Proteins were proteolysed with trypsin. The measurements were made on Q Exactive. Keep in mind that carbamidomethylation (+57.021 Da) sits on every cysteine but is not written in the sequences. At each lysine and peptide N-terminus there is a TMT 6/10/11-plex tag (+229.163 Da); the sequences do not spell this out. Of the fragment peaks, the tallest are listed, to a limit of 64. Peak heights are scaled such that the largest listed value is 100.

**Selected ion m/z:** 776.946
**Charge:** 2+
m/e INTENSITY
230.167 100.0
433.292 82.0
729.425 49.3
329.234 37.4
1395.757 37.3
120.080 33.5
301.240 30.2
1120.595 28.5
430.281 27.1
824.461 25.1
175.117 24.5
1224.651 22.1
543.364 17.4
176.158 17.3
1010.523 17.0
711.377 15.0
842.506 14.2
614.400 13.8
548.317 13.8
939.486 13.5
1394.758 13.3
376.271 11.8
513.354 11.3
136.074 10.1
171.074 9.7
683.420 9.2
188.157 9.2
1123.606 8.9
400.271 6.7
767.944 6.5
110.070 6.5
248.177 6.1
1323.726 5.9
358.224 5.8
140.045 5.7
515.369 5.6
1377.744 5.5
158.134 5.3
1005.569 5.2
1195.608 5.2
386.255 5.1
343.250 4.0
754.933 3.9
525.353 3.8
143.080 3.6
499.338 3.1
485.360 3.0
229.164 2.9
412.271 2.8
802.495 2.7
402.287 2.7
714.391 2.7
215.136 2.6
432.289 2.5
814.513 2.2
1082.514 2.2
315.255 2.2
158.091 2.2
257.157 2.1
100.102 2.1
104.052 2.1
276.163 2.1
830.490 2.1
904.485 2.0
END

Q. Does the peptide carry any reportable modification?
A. Yes. The peptide carries the following: deamidation on N8.

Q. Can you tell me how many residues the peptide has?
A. Peptide length = 10 residues.

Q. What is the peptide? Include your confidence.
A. VTLADLYN(deam)GK (very strong)

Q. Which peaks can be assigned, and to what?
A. y1 = 376.271; y2 = 433.292; y3 = 548.317; y4 = 711.377; y5 = 824.461; y6 = 939.486; y7 = 1010.523; y8 = 1123.606; y9 = 1224.651; b1 = 329.234; b2 = 430.281; b3 = 543.364; b4 = 614.400; b5 = 729.425; b6 = 842.506; b7 = 1005.569; b8 = 1120.595; b2-H2O = 412.271; b3-H2O = 525.353; a1 = 301.240; a2 = 402.287; a3 = 515.369; a6 = 814.513; precursor-H2O^2+ = 767.944; internal TL = 215.136; imm Y = 136.074; whole tag = 230.167

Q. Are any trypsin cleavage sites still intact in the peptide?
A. Missed cleavages: none.

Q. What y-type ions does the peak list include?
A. y1, y2, y3, y4, y5, y6, y7, y8 and y9.

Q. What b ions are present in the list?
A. b1, b2, b3, b4, b5, b6, b7 and b8.